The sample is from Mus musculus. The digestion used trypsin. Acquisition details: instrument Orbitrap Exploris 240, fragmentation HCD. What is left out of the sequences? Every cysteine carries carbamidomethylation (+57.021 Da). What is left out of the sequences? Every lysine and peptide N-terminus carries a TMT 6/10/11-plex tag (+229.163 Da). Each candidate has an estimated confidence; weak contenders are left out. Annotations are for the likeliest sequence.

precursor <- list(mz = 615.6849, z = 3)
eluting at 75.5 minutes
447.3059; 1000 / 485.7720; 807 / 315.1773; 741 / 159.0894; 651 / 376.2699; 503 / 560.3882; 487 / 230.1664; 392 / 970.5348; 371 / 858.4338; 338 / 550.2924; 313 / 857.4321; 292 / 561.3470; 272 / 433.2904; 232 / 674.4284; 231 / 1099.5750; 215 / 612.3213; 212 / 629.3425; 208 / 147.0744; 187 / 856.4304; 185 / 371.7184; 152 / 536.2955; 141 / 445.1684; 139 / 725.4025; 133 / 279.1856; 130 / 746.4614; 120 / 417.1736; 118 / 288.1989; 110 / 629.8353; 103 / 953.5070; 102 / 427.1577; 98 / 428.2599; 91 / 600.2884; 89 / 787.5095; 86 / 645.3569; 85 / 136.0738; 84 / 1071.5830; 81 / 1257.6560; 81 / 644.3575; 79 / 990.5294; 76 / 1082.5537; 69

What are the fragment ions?
y1 +K (376.2699); y2 +A (447.3059); y3 +I (560.3882); y4 +W (746.4614); y6 +DE (990.5294); b3 +RQD (629.3425); b3 2+ (315.1773); b4 2+ +L (371.7184); b5 2+ +I (428.2599); b6 +D (970.5348); b6 2+ (485.7720); b7 +E (1099.5750); b7 2+ (550.2924); b3-NH3 (612.3213); b4-NH3 (725.4025); b6-NH3 (953.5070); b7-NH3 (1082.5537); a7 (1071.5830); Imm-W (159.0894); cleaved tag (230.1664)

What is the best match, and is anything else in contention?
* RQDLIDEWIAK - 99%

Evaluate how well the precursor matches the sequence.
The computed m/z is 615.6927; the error is therefore -12.6 ppm.